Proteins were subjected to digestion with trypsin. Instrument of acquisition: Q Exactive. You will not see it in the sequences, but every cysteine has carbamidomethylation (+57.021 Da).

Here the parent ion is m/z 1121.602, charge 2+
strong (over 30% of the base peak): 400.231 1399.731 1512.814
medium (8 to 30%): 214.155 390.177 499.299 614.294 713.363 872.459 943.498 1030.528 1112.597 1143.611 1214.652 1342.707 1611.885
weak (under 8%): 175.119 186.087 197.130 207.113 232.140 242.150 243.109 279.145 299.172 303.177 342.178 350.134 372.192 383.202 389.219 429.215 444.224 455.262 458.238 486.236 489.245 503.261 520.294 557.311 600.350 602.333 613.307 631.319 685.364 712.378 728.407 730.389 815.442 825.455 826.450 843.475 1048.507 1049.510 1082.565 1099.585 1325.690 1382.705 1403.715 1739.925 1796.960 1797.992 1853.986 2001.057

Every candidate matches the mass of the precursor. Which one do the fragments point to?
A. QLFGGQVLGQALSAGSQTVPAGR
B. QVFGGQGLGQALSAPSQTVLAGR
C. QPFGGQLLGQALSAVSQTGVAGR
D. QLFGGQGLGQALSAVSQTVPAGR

QLFGGQVLGQALSAGSQTVPAGR, listed as A.

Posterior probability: 99%
Ions assigned: y4 at 400.231, y15 at 1399.731, y16 at 1512.814, y11 at 1030.528, y13 at 1214.652, b7-NH3 at 713.363, y9 at 872.459, y12 at 1143.611, b6-NH3 at 614.294, prec-H2O++ at 1112.597, y17 at 1611.885, y10 at 943.498, FGGQ internal at 390.177, a2 at 214.155, y5 at 499.299, y14 at 1342.707, b2 at 242.150, b11-NH3 at 1082.565, b5 at 503.261, b5-NH3 at 486.236, y6 at 600.350, GGQ internal at 243.109, b7 at 730.389, y20 at 1853.986, b8-NH3 at 826.450, b4-NH3 at 429.215, y2 at 232.140, b3-NH3 at 372.192, b3 at 389.219, y8 at 815.442, y1 at 175.119, b6 at 631.319, b8 at 843.475, y19 at 1796.960, b7-H2O at 712.378, LGQ internal at 299.172, b6-H2O at 613.307, y4-NH3 at 383.202, VP internal at 197.130, y21 at 2001.057, y7 at 728.407, y14-NH3 at 1325.690, GQ internal at 186.087, GGQV internal at 342.178, b8-H2O at 825.455, b11 at 1099.585, y15-NH3 at 1382.705, y3 at 303.177